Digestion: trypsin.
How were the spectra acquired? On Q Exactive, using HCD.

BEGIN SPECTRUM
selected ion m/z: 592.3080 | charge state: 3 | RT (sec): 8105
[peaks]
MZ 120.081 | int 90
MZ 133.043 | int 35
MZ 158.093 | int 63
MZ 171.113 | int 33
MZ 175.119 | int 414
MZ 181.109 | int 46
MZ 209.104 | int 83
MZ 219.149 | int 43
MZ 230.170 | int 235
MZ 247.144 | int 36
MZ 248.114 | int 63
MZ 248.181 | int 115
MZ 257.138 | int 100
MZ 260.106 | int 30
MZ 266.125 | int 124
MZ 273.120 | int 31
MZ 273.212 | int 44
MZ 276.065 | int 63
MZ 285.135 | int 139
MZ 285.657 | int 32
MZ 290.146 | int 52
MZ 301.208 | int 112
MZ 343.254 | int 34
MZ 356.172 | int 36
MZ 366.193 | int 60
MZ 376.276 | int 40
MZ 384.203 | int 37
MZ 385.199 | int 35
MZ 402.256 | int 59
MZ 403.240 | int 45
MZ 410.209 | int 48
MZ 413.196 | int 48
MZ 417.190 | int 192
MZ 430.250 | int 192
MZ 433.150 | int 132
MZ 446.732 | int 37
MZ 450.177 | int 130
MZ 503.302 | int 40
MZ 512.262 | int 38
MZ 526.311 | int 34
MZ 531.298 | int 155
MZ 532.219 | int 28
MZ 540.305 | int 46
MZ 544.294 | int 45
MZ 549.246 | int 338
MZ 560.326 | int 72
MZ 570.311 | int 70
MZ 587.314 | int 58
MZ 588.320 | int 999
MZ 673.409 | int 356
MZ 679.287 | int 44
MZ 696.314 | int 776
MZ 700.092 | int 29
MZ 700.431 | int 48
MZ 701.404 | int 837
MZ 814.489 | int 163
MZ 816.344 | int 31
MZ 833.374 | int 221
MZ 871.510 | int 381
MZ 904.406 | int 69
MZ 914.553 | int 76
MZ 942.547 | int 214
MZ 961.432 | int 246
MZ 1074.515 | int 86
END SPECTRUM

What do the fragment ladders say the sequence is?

The 3+ precursor ion, m/z 592.3080, has neutral mass 1773.902 Da.

In the y series, reading runs from the C-terminus and begins at water plus a proton (19.018):
y1 175.119: +156.101 = R
y2 290.146: +115.027 = D
y3 450.177: +160.031 = C(+57.02)
y4 549.246: +99.069 = V
y5 696.314: +147.068 = F
y6 833.374: +137.060 = H
y7 904.406: +71.032 = A
y8 961.432: +57.026 = G
y9 1074.515: +113.083 = L/I
From the last y ion to the intact peptide (MH+): 700.39 = a gap, left open

b series from the N-terminal end, starting value H+ (1.007):
b1 301.208: +300.201 = A with the terminal +229.16
b2 430.250: +129.042 = E
b3 531.298: +101.048 = T
b4 588.320: +57.022 = G
b5 701.404: +113.084 = L/I
b6 814.489: +113.085 = L/I
b7 871.510: +57.021 = G
b8 942.547: +71.037 = A

The spectrum matches (tmt)-AETGLLGAHFVC(cam)DR, whose calculated mass is 1773.903 Da. Caveat: nothing in these steps tells L from I.

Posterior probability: 99%
Peak annotations:
175.119 → y1
290.146 → y2
450.177 → y3
549.246 → y4
696.314 → y5
833.374 → y6
417.190 → y6^2
904.406 → y7
961.432 → y8
1074.515 → y9
301.208 → b1
430.250 → b2
531.298 → b3
588.320 → b4
701.404 → b5
814.489 → b6
871.510 → b7
942.547 → b8
540.305 → b9^2
158.093 → y1-NH3
273.120 → y2-NH3
433.150 → y3-NH3
532.219 → y4-NH3
679.287 → y5-NH3
816.344 → y6-NH3
570.311 → b4-H2O
273.212 → a1
402.256 → a2
503.302 → a3
560.326 → a4
673.409 → a5
914.553 → a8
171.113 → internal GL
181.109 → internal AH-CO
209.104 → internal AH
219.149 → internal FV-CO
247.144 → internal FV
257.138 → internal HF-CO
260.106 → internal VC(cam)
266.125 → internal GAH
276.065 → internal C(cam)D
285.135 → internal HF
356.172 → internal AHF
384.203 → internal HFV
413.196 → internal GAHF
120.081 → imm. F
133.043 → imm. C(cam)
230.170 → intact tag